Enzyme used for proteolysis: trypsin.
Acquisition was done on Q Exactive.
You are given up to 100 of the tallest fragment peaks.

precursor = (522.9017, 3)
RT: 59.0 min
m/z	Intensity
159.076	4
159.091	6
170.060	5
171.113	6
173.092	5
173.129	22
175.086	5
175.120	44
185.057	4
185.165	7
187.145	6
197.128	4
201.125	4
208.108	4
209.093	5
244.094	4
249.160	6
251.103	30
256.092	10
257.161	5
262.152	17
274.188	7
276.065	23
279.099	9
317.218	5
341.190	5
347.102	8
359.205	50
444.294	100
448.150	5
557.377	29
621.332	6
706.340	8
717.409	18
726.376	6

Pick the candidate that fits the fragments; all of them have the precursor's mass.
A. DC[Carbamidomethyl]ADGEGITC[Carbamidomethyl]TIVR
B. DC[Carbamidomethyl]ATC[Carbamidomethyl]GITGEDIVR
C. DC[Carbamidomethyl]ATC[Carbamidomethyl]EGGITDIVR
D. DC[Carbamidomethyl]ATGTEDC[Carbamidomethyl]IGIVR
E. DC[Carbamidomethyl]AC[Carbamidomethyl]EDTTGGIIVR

D (DC[Carbamidomethyl]ATGTEDC[Carbamidomethyl]IGIVR). The counts of b and y ions that match are 4 for A, 5 for B, 5 for C, 9 for D and 5 for E.

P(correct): 99%
Peak assignments: 159.076 (internal-TG), 171.113 (internal-IG), 173.092 (internal-AT), 175.120 (y(1)), 257.161 (y(2)-NH3), 274.188 (y(2)), 276.065 (b(2)), 347.102 (b(3)), 359.205 (y(6)++), 444.294 (y(4)), 448.150 (b(4)), 557.377 (y(5)), 717.409 (y(6))